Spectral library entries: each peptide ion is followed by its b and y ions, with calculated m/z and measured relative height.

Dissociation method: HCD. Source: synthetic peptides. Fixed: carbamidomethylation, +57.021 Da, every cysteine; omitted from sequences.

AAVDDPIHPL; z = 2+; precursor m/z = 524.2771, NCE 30
132.102 : 1567 "y1"
143.081 : 5610 "b2"
229.155 : 7470 "y2"
242.150 : 2619 "b3"
288.679 : 278 "y5^2"
346.192 : 318 "y6^2"
357.177 : 685 "b4"
366.214 : 3696 "y3"
453.240 : 1055 "y8^2"
472.204 : 440 "b5"
479.298 : 230 "y4"
488.759 : 153 "y9^2"
576.350 : 7499 "y5"
691.377 : 4812 "y6"
806.404 : 9999 "y7"
905.473 : 4575 "y8"
976.510 : 459 "y9"

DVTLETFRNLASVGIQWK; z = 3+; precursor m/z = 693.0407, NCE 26
147.113 : 135 "y1"
215.103 : 2412 "b2"
316.150 : 2212 "b3"
333.192 : 718 "y2"
365.716 : 304 "y6^2"
409.232 : 105 "y7^2"
429.234 : 646 "b4"
461.251 : 451 "y3"
481.751 : 254 "b8^2"
538.772 : 1383 "b9^2"
558.277 : 593 "b5"
574.335 : 595 "y4"
595.314 : 1432 "b10^2"
630.833 : 617 "b11^2"
631.356 : 4465 "y5"
636.365 : 521 "y11^2"
659.325 : 257 "b6"
674.349 : 376 "b12^2"
709.899 : 1180 "y12^2"
730.425 : 1216 "y6"
752.394 : 339 "b14^2"
760.423 : 2737 "y13^2"
808.936 : 296 "b15^2"
817.457 : 5366 "y7"
824.944 : 7040 "y14^2"
881.486 : 4043 "y15^2"
888.494 : 2658 "y8"
932.010 : 9999 "y16^2"
962.494 : 247 "b8"
1076.537 : 1510 "b9"
1115.621 : 291 "y10"
1189.621 : 388 "b10"
1260.658 : 291 "b11"
1347.690 : 273 "b12"

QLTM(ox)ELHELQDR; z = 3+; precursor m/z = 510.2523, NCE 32
175.119 : 4406 "y1"
242.150 : 548 "b2"
290.146 : 1124 "y2"
399.199 : 6806 "y6^2"
418.204 : 3554 "y3"
455.741 : 3115 "y7^2"
520.262 : 3759 "y8^2"
531.289 : 6865 "y4"
593.780 : 4836 "y9^2"
644.304 : 6747 "y10^2"
660.331 : 9999 "y5"
797.390 : 5434 "y6"
910.474 : 1820 "y7"
1039.517 : 1722 "y8"

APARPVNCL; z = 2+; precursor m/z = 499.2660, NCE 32
132.102 : 2539 "y1"
169.097 : 2529 "b2"
240.134 : 1701 "b3"
292.133 : 3288 "y2"
353.703 : 1164 "b7^2"
396.235 : 2790 "b4"
433.719 : 1727 "b8^2"
463.747 : 4545 "y8^2"
592.357 : 2920 "b6"
602.297 : 1446 "y5"
706.399 : 9999 "b7"
758.398 : 1379 "y6"
829.435 : 6938 "y7"
866.430 : 2590 "b8"
926.488 : 1993 "y8"

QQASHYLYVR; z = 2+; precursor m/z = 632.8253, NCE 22
175.119 : 3269 "y1"
257.124 : 7309 "b2"
274.187 : 1669 "y2"
328.162 : 3366 "b3"
425.732 : 2261 "y6^2"
437.251 : 5170 "y3"
469.248 : 1665 "y7^2"
504.767 : 2949 "y8^2"
550.335 : 3962 "y4"
552.253 : 1712 "b5"
568.796 : 2451 "y9^2"
713.398 : 5942 "y5"
715.316 : 1476 "b6"
828.400 : 1148 "b7"
850.457 : 2617 "y6"
937.489 : 4113 "y7"
1008.526 : 9999 "y8"
1090.532 : 1344 "b9"

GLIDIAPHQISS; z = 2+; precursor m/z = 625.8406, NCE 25
106.050 : 287 "y1"
171.113 : 2668 "b2"
193.082 : 2140 "y2"
284.197 : 2301 "b3"
306.166 : 177 "y3"
399.224 : 5507 "b4"
426.732 : 563 "y8^2"
434.225 : 652 "y4"
473.261 : 337 "b9^2"
512.308 : 2553 "b5"
529.803 : 239 "b10^2"
540.788 : 2217 "y10^2"
571.283 : 2286 "y5"
573.319 : 307 "b11^2"
583.345 : 1459 "b6"
668.336 : 9296 "y6"
680.398 : 109 "b7"
739.373 : 8940 "y7"
817.457 : 146 "b8"
852.457 : 3632 "y8"
945.515 : 842 "b9"
967.484 : 9999 "y9"
1058.599 : 2291 "b10"
1080.568 : 2573 "y10"
1145.631 : 169 "b11"

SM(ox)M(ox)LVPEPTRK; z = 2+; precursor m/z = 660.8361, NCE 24
235.075 : 579 "b2"
382.110 : 554 "b3"
495.194 : 2539 "b4"
501.314 : 841 "y4"
543.802 : 495 "y9^2"
594.263 : 2805 "b5"
727.410 : 9999 "y6"
826.478 : 1269 "y7"
939.562 : 370 "y8"
1086.598 : 481 "y9"

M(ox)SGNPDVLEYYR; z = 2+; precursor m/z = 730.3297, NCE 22
175.119 : 472 "y1"
235.075 : 2411 "b2"
292.096 : 509 "b3"
338.182 : 857 "y2"
406.139 : 6733 "b4"
501.246 : 1501 "y3"
503.192 : 129 "b5"
527.764 : 1560 "y8^2"
584.785 : 191 "y9^2"
613.296 : 115 "y10^2"
618.219 : 325 "b6"
630.288 : 1803 "y4"
656.812 : 57 "y11^2"
717.287 : 1056 "b7"
743.372 : 3291 "y5"
830.371 : 532 "b8"
842.441 : 842 "y6"
957.468 : 487 "y7"
959.414 : 471 "b9"
1054.520 : 9999 "y8"
1122.477 : 212 "b10"
1168.563 : 1022 "y9"
1225.585 : 1365 "y10"
1285.541 : 155 "b11"
1312.617 : 338 "y11"

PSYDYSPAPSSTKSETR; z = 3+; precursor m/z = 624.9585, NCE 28
175.119 : 272 "y1"
185.092 : 4533 "b2"
276.167 : 3015 "y2"
310.672 : 89 "y5^2"
348.155 : 793 "b3"
361.196 : 219 "y6^2"
404.712 : 602 "y7^2"
405.209 : 304 "y3"
448.228 : 338 "y8^2"
463.182 : 3537 "b4"
492.241 : 1738 "y4"
496.754 : 9999 "y9^2"
532.273 : 902 "y10^2"
580.799 : 8178 "y11^2"
620.336 : 1002 "y5"
624.315 : 7089 "y12^2"
626.246 : 1222 "b5"
705.847 : 5019 "y13^2"
713.278 : 2193 "b6"
721.384 : 853 "y6"
763.360 : 4799 "y14^2"
799.354 : 498 "b15^2"
808.416 : 1098 "y7"
844.892 : 8149 "y15^2"
881.368 : 2019 "b8"
888.408 : 6996 "y16^2"
895.448 : 1501 "y8"
992.501 : 5761 "y9"
1063.538 : 831 "y10"
1160.591 : 2673 "y11"
1247.623 : 428 "y12"

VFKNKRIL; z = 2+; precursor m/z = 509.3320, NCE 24
132.102 : 382 "y1"
245.186 : 309 "y2"
247.144 : 1810 "b2"
375.239 : 407 "b3"
386.264 : 9999 "y6^2"
387.243 : 990 "b6^2"
401.287 : 942 "y3"
443.785 : 4560 "b7^2"
459.798 : 9345 "y7^2"
489.282 : 541 "b4"
529.382 : 1523 "y4"
617.377 : 402 "b5"
643.425 : 6367 "y5"
771.520 : 6659 "y6"
773.478 : 423 "b6"
918.588 : 675 "y7"

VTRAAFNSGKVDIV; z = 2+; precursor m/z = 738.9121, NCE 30
201.123 : 581 "b2"
231.170 : 323 "y2"
357.224 : 350 "b3"
428.262 : 263 "b4"
499.299 : 1045 "b5"
516.783 : 1037 "b10^2"
525.285 : 225 "y10^2"
566.317 : 4375 "b11^2"
623.831 : 9999 "b12^2"
646.367 : 830 "b6"
680.373 : 4023 "b13^2"
689.378 : 798 "y13^2"
717.414 : 190 "y7"
760.410 : 1088 "b7"
847.442 : 1135 "b8"
904.464 : 2182 "b9"
1032.558 : 1102 "b10"
1131.627 : 354 "b11"
1246.654 : 365 "b12"

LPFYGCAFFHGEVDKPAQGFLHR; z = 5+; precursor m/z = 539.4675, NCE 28
156.593 : 391 "y2^2"
175.119 : 1537 "y1"
211.144 : 3237 "b2"
213.135 : 839 "y3^2"
286.669 : 247 "y4^2"
309.172 : 3315 "y8^3"
312.178 : 3481 "y2"
315.180 : 737 "y5^2"
351.870 : 1044 "y9^3"
358.213 : 2158 "b3"
379.209 : 329 "y6^2"
414.727 : 701 "y7^2"
423.235 : 327 "y11^3"
425.262 : 3994 "y3"
463.254 : 7001 "y8^2"
485.256 : 606 "y13^3"
521.276 : 1355 "b4"
527.301 : 1471 "y9^2"
530.943 : 6923 "y14^3"
572.330 : 649 "y4"
578.297 : 755 "b5"
579.966 : 4284 "y15^3"
628.988 : 6166 "y16^3"
634.349 : 575 "y11^2"
646.307 : 8373 "b17^3"
652.667 : 8105 "y17^3"
706.011 : 2461 "y18^3"
708.000 : 448 "b19^3"
713.816 : 688 "b12^2"
725.018 : 9999 "y19^3"
727.381 : 3088 "y13^2"
738.328 : 733 "b6"
757.023 : 284 "b20^3"
757.410 : 1163 "y6"
763.350 : 337 "b13^2"
779.372 : 4116 "y20^3"
795.910 : 1026 "y14^2"
809.365 : 871 "b7"
820.864 : 968 "b14^2"
828.395 : 1130 "y21^3"
869.445 : 460 "y15^2"
884.911 : 199 "b15^2"
925.500 : 988 "y8"
956.433 : 264 "b8"
978.497 : 308 "y17^2"

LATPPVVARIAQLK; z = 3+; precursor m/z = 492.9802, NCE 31
147.113 : 388 "y1"
185.128 : 2395 "b2"
260.197 : 344 "y2"
286.176 : 610 "b3"
388.255 : 115 "y3"
400.261 : 29 "y7^2"
449.795 : 162 "y8^2"
453.282 : 30 "b9^2"
459.293 : 80 "y4"
499.329 : 360 "y9^2"
509.824 : 46 "b10^2"
547.856 : 7553 "y10^2"
572.377 : 73 "y5"
579.350 : 25 "b6"
596.382 : 9999 "y11^2"
609.372 : 36 "b12^2"
646.906 : 3071 "y12^2"
682.425 : 709 "y13^2"
728.478 : 56 "y6"
799.515 : 256 "y7"
898.583 : 411 "y8"
905.557 : 53 "b9"
997.652 : 267 "y9"
1094.704 : 1346 "y10"
1191.757 : 77 "y11"

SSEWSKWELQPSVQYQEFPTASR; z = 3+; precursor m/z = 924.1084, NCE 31
175.071 : 694 "b2"
175.119 : 1443 "y1"
262.151 : 1548 "y2"
266.148 : 2208 "y5^2"
304.114 : 1407 "b3"
333.188 : 812 "y3"
434.236 : 536 "y4"
490.193 : 967 "b4"
531.289 : 9999 "y5"
567.267 : 761 "b9^2"
577.225 : 691 "b5"
678.357 : 6796 "y6"
755.370 : 5009 "y13^2"
807.400 : 6576 "y7"
891.400 : 1572 "b7"
918.434 : 1355 "b15^2"
935.458 : 6113 "y8"
1020.442 : 2734 "b8"
1098.521 : 9189 "y9"
1133.526 : 2863 "b9"
1226.580 : 5659 "y10"
1261.585 : 4367 "b10"
1325.648 : 1610 "y11"
1412.680 : 938 "y12"
1509.733 : 3789 "y13"